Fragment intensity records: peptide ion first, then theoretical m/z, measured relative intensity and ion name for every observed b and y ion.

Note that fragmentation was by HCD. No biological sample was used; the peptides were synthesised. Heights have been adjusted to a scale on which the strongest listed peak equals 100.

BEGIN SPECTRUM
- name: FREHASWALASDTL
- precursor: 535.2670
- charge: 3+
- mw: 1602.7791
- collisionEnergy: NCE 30
mass/charge|Relative|annotation
132.102|35|y(1)
233.150|22|y(2)
285.643|4|b(4)²⁺
321.161|6|b(5)²⁺
364.677|10|b(6)²⁺
457.717|20|b(7)²⁺
493.236|100|b(8)²⁺
549.778|60|b(9)²⁺
570.278|9|b(4)
585.296|45|b(10)²⁺
586.291|9|y(11)²⁺
628.812|8|b(11)²⁺
641.315|9|b(5)
686.326|31|b(12)²⁺
728.347|9|b(6)
736.849|9|b(13)²⁺
914.427|7|b(7)
985.464|16|b(8)
1098.548|7|b(9)
1169.585|6|b(10)
END SPECTRUM

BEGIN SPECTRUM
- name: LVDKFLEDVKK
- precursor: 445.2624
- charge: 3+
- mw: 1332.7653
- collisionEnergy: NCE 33
mass/charge|Relative|annotation
147.113|48|y(1)
187.642|7|y(3)²⁺
213.160|23|b(2)
245.155|2|y(4)²⁺
275.208|45|y(2)
328.187|2|b(3)
366.219|1|y(6)²⁺
374.276|41|y(3)
439.753|4|y(7)²⁺
456.282|4|b(4)
489.303|30|y(4)
503.800|49|y(8)²⁺
561.314|68|y(9)²⁺
603.350|21|b(5)
610.848|52|y(10)²⁺
618.346|43|y(5)
716.434|3|b(6)
731.430|65|y(6)
878.498|100|y(7)
960.504|2|b(8)
1006.593|8|y(8)
1121.620|4|y(9)
END SPECTRUM

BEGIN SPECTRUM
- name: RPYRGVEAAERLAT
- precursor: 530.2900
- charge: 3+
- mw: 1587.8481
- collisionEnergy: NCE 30
mass/charge|Relative|annotation
120.066|100|y(1)
191.103|8|y(2)
287.166|15|b(4)²⁺
315.677|4|b(5)²⁺
429.733|28|b(7)²⁺
465.251|6|b(8)²⁺
500.770|13|b(9)²⁺
565.291|21|b(10)²⁺
589.330|9|y(5)
630.347|12|b(5)
660.367|20|y(6)
716.881|67|y(13)²⁺
731.405|29|y(7)
860.447|10|y(8)
1016.537|6|y(10)
END SPECTRUM

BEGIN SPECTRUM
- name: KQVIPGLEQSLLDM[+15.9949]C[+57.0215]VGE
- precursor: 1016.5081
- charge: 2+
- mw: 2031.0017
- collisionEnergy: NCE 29
mass/charge|Relative|annotation
205.082|2|y(2)
257.161|5|b(2)
304.150|3|y(3)
356.229|15|b(3)
464.181|8|y(4)
469.313|100|b(4)
540.806|1|b(10)²⁺
566.366|2|b(5)
597.348|2|b(11)²⁺
611.216|4|y(5)
623.388|2|b(6)
653.890|1|b(12)²⁺
711.404|3|b(13)²⁺
726.243|2|y(6)
736.472|9|b(7)
784.921|4|b(14)²⁺
839.327|3|y(7)
864.937|3|b(15)²⁺
865.514|6|b(8)
914.471|2|b(16)²⁺
952.411|2|y(8)
993.573|5|b(9)
1039.443|2|y(9)
1080.605|4|b(10)
1193.689|10|b(11)
1306.773|10|b(12)
1421.800|3|b(13)
1563.703|3|y(14)
END SPECTRUM

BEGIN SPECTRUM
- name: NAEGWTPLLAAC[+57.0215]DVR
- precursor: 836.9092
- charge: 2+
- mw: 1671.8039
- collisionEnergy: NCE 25
mass/charge|Relative|annotation
175.119|2|y(1)
186.087|12|b(2)
274.187|6|y(2)
315.130|12|b(3)
372.151|7|b(4)
389.214|1|y(3)
507.774|4|y(9)²⁺
549.245|4|y(4)
558.231|9|b(5)
558.298|2|y(10)²⁺
620.282|10|y(5)
659.278|19|b(6)
691.319|16|y(6)
744.369|5|y(13)²⁺
804.403|8|y(7)
869.415|1|b(8)
917.487|3|y(8)
982.499|2|b(9)
1014.540|100|y(9)
1053.536|2|b(10)
1115.588|48|y(10)
1301.667|10|y(11)
1358.688|21|y(12)
1487.731|4|y(13)
END SPECTRUM

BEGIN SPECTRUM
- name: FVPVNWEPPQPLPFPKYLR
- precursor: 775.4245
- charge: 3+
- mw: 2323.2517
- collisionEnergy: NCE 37
mass/charge|Relative|annotation
175.119|10|y(1)
247.144|8|b(2)
288.203|3|y(2)
338.711|6|y(5)²⁺
344.197|2|b(3)
412.245|1|y(6)²⁺
451.266|5|y(3)
460.771|9|y(7)²⁺
517.313|2|y(8)²⁺
565.840|6|y(9)²⁺
579.361|3|y(4)
676.414|31|y(5)
678.395|6|y(11)²⁺
726.922|53|y(12)²⁺
823.482|7|y(6)
920.535|100|y(7)
1033.619|6|y(8)
1130.672|64|y(9)
1258.731|5|y(10)
1355.783|11|y(11)
1452.836|19|y(12)
END SPECTRUM

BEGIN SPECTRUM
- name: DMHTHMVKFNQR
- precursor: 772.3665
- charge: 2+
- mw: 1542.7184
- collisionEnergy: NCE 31
mass/charge|Relative|annotation
175.119|38|y(1)
384.134|59|b(3)
417.220|14|y(3)
485.181|39|b(4)
530.279|10|y(8)²⁺
564.289|21|y(4)
580.803|30|y(9)²⁺
622.240|21|b(5)
649.333|42|y(10)²⁺
692.384|34|y(5)
714.853|47|y(11)²⁺
753.281|13|b(6)
791.452|42|y(6)
852.349|12|b(7)
922.493|67|y(7)
1059.552|100|y(8)
1160.599|54|y(9)
END SPECTRUM

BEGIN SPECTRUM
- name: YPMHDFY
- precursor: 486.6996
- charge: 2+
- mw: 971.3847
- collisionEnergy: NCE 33
mass/charge|Relative|annotation
182.081|100|y(1)
261.123|11|b(2)
265.115|6|b(4)²⁺
322.628|18|b(5)²⁺
329.150|16|y(2)
392.164|2|b(3)
396.163|7|b(6)²⁺
405.168|44|y(6)²⁺
529.223|8|b(4)
581.235|49|y(4)
644.250|40|b(5)
712.276|18|y(5)
791.318|16|b(6)
809.329|50|y(6)
END SPECTRUM